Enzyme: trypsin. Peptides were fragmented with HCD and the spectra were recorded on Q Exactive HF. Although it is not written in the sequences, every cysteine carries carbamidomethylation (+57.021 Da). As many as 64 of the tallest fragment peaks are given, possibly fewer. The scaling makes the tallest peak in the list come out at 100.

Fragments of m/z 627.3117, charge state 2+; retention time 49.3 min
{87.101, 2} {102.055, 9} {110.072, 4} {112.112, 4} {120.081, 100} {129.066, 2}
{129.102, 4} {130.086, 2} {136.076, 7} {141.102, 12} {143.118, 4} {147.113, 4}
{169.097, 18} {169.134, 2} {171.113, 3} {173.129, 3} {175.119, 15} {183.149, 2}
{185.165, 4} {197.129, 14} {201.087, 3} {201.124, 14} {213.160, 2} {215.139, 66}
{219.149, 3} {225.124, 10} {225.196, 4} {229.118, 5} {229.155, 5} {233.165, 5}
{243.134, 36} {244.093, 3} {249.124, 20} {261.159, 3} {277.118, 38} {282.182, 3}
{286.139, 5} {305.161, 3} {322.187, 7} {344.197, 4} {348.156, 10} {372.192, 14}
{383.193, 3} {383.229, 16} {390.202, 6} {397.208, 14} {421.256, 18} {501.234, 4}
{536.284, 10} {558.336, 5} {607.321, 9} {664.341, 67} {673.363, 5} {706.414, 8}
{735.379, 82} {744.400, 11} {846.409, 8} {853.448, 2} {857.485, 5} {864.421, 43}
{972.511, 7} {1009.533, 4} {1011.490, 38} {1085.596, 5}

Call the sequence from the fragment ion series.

The precursor's neutral mass is 1252.609 Da, given m/z 627.3117 and charge 2+.

Starting from water plus a proton (19.018), the y series reads from the C-terminus:
y1 175.119: +156.101 = R
y2 322.187: +147.068 = F
y3 421.256: +99.069 = V
y4 536.284: +115.028 = D
y5 607.321: +71.037 = A
y6 664.341: +57.020 = G
y7 735.379: +71.038 = A
y8 864.421: +129.042 = E
y9 1011.490: +147.069 = F
Remaining mass between the last y ion and MH+: 242.13 = a gap (could be E + L/I, or K + N, in either order)

Reading the b ions from the N-terminus, with a proton (1.007) as the start:
b2 243.134: +242.127 = a gap (could be E + L/I, or K + N, in either order)
b3 390.202: +147.068 = F

So far the sequence reads <gap 242.127>FEAGADVFR, with masses in place of the unread parts.

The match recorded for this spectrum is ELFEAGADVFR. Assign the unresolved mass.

- EL: calculated 242.127, observed 242.127
The peptide's calculated mass is 1252.609 Da.

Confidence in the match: almost certain, 99%
Ions assigned: 102.06 is a1 | 120.08 is Imm-F | 129.07 is internal-AG | 175.12 is y1 | 201.09 is internal-EA | 215.14 is a2 | 225.12 is b2-H2O | 233.17 is internal-LF-CO | 243.13 is b2 | 244.09 is internal-GAD | 249.12 is internal-FE-CO | 261.16 is internal-LF | 277.12 is internal-FE | 286.14 is internal-ADV | 305.16 is y2-NH3 | 322.19 is y2 | 348.16 is internal-FEA | 372.19 is b3-H2O | 390.20 is b3 | 421.26 is y3 | 501.23 is b4-H2O | 536.28 is y4 | 607.32 is y5 | 664.34 is y6 | 735.38 is y7 | 846.41 is y8-H2O | 864.42 is y8 | 1011.49 is y9